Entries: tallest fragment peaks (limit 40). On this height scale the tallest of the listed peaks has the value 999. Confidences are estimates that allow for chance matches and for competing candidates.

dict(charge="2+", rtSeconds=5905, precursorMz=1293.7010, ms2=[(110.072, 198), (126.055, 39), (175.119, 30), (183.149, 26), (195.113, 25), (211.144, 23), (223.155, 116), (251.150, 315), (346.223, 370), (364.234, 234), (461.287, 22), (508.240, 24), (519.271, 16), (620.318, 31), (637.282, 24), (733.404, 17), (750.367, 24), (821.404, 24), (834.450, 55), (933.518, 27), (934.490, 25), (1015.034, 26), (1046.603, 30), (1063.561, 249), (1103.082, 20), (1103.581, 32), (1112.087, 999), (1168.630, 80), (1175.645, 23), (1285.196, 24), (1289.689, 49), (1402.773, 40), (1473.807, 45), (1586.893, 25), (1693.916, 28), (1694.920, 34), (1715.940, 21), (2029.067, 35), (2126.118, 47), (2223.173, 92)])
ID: HLLPPPSEELALNELVTLTC[Carbamidomethyl]LAR
Confidence: 0.99
Mods: carbamidomethylation on C20
Theoretical neutral mass: 2585.3887 Da
Precursor mass error: -0.5 ppm
Explained intensity: 95%
Bonds covered: 17 of 22
Order taken from the database: H1-L2, P6-E8, C20-A22
Peak labels:
1112.087: y20++
346.223: b3-H2O
251.150: b2
1063.561: y19++
364.234: b3
110.072: H immonium
223.155: a2
2223.173: y20
1168.630: y21++
834.450: y7
1289.689: y11
2126.118: y19
1473.807: y13
1402.773: y12
2029.067: y18
1103.581: y20-NH3++
620.318: y5
175.119: y1
1046.603: y9
933.518: y8
183.149: internal-LP-CO
1015.034: y18++
1586.893: y14
195.113: internal-PP
508.240: internal-PPPSE
1285.196: parent-NH3++
637.282: internal-PPPSEE
1175.645: y10
211.144: internal-LP
461.287: b4
1715.940: y15
1103.082: y20-H2O++
733.404: y6
519.271: y4

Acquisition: Sample organism: Homo sapiens. The sample: material: saliva; clinical group: healthy; fraction: 3. Precursors were fragmented using HCD.